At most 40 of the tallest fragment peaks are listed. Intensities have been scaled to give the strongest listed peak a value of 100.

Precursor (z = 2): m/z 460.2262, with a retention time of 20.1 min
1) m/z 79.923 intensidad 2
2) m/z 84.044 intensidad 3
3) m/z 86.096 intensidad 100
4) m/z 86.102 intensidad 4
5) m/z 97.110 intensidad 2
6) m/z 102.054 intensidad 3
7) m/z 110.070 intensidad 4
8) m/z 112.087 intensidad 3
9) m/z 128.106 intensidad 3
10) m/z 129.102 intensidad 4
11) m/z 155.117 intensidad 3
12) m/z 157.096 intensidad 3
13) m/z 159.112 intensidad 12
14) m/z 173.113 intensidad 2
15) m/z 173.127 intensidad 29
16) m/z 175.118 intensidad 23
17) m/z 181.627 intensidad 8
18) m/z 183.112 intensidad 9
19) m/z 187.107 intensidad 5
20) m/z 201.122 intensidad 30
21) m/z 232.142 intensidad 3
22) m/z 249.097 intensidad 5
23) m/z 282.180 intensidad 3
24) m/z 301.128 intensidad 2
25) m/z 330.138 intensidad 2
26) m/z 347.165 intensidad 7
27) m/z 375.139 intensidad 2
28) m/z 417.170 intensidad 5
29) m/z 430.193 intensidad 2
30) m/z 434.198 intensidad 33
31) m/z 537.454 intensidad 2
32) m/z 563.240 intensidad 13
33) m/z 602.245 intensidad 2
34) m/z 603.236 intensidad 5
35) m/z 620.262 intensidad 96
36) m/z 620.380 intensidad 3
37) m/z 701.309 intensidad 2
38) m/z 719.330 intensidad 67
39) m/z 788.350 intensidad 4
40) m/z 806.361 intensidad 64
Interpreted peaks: 84.044 = E-H2O immonium, 86.096 = L/I immonium, 102.054 = E immonium, 112.087 = R-NH3 immonium, 129.102 = internal VG-CO, 157.096 = internal VG, 159.112 = internal SV-CO, 173.127 = a2, 175.118 = y1, 183.112 = b2-H2O, 187.107 = internal SV, 201.122 = b2, 282.180 = b3-H2O, 330.138 = y3-NH3, 347.165 = y3, 417.170 = y4-NH3, 434.198 = y4, 563.240 = y5, 602.245 = y6-H2O, 603.236 = y6-NH3, 620.262 = y6, 719.330 = y7, 788.350 = y8-H2O, 806.361 = y8
Peptide call: ISVGESGDR (prob. 99%)
Elemental formula: C36H62N12O16
Matched intensity: 91%
Cleavages seen: 7 of 8
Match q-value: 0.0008
Observed mass: 918.438 Da
Peptide ends: one end was not made by the enzyme
Order taken from the database: G7-D8

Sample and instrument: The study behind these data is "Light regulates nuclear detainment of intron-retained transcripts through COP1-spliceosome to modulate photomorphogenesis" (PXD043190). The sample originates from Arabidopsis thaliana. Sample conditions: genotype: DCS2 overexpression (YFP tag); treatment: immunoprecipitation bait DCS2 (YFP tag). The sample was digested using trypsin. Acquired on Orbitrap Fusion with HCD.